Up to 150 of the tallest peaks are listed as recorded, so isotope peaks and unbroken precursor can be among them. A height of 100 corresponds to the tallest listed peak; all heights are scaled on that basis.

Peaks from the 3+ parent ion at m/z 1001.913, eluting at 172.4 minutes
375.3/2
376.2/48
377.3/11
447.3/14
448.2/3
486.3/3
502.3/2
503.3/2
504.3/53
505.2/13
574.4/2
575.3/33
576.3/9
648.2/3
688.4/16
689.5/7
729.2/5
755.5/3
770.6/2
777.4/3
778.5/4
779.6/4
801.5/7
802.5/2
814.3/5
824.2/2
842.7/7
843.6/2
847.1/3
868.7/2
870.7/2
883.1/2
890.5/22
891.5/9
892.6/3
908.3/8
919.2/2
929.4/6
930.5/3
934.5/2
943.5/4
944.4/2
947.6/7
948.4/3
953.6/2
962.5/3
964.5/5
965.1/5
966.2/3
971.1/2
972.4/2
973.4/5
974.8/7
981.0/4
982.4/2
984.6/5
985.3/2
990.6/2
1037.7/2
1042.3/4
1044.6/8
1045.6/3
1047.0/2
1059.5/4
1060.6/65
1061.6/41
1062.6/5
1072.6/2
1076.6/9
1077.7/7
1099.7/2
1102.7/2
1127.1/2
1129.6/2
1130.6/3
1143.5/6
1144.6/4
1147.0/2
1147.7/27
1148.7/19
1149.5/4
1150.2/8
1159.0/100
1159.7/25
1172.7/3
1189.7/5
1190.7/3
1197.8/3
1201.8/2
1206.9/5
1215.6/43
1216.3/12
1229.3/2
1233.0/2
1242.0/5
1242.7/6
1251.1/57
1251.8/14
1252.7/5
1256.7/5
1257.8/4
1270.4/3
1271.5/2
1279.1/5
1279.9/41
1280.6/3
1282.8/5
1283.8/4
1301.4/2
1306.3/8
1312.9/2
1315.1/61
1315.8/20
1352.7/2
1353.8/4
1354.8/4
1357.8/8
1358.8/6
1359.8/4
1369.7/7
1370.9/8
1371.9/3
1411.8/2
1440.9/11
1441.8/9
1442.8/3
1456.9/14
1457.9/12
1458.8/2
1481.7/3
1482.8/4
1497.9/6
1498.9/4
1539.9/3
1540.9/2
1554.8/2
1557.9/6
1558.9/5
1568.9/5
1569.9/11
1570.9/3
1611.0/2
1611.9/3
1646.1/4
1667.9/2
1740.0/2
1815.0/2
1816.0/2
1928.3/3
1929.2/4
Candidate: [+229.1629]-GTLM[+15.9949]ELGISPIVTSGLIM[+15.9949]QLLAGAK[+229.1629]
Confidence: very high
Elemental formula: C128[13C]8H237N29[15N]2O39S2; Calculated monoisotopic mass: 3002.7165 Da; Cleavages seen: 16 of 24; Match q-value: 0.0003; Observed mass: 3002.717 Da; Order taken from the database: G1-E5, P10-I11, S14-L16, M18-Q19
Identified fragments:
b20^2 1159.0
b8 1060.6
b24^2 1315.1
b22^2 1251.1
y3 504.3
y1 376.2
b21^2 1215.6
b8+i 1061.6
y4 575.3
b9 1147.7
b6 890.5
b9+i 1148.7
y5 688.4
b12 1456.9
y2 447.3
y3+i 505.2
b12+i 1457.9
y1+i 377.3
b6+i 891.5
y8 1076.6
y4+i 576.3
b16^2 908.3
b11 1357.8
y5+i 689.5
b7 947.6
y8+i 1077.7
y6 801.5
b13 1557.9
b11+i 1358.8
b13+i 1558.9
y9 1189.7
y9-17 1172.7
b5 777.4
y9+i 1190.7
b13-18 1539.9
b7+i 948.4
y3-18 486.3
y2+i 448.2
b16 1815.0
y6+i 802.5
b13-18+i 1540.9
b9-18 1129.6
b16+i 1816.0

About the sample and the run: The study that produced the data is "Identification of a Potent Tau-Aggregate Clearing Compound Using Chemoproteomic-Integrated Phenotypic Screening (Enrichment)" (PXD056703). Sample: Homo sapiens. Conditions of this sample: strain: SH-SY5Y; material: cell lysate; extract: streptavidin enrichment of probe-labelled proteins. The proteins had been digested by trypsin. Acquisition: CID on Orbitrap Fusion Lumos. Fragments were measured at unit resolution, so match them within 0.5 m/z.